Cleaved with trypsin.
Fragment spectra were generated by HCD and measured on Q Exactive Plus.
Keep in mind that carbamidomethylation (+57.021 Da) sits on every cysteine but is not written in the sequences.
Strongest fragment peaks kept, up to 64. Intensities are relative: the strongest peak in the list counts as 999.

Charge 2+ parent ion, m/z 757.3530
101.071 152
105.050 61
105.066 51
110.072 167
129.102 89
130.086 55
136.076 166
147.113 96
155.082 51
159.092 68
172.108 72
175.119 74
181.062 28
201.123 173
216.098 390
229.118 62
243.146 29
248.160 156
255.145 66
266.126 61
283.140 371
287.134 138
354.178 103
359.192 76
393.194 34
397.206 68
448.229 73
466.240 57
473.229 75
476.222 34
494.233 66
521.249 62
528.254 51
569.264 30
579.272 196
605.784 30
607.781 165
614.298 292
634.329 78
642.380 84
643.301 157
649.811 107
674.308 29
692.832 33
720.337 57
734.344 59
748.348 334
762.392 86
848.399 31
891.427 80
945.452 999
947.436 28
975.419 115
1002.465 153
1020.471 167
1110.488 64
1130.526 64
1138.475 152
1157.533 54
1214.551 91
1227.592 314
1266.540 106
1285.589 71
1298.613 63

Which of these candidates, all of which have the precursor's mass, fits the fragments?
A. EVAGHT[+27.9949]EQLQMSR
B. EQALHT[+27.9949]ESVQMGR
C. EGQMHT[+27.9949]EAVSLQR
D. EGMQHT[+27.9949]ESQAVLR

A: EVAGHT[+27.9949]EQLQMSR.

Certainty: 0.90
Identified fragments: 175.12 y1 | 393.19 y3 | 521.25 y4 | 634.33 y5 | 762.39 y6 | 891.43 y7 | 1020.47 y8 | 1157.53 y9 | 579.27 y9++ | 1214.55 y10 | 607.78 y10++ | 1285.59 y11 | 643.30 y11++ | 692.83 y12++ | 229.12 b2 | 494.23 b5 | 1002.47 y8-H2O | 476.22 b5-H2O | 201.12 a2 | 466.24 a5 | 748.35 p-H2O++ | 266.13 AGH internal | 101.07 immonium Q | 110.07 immonium H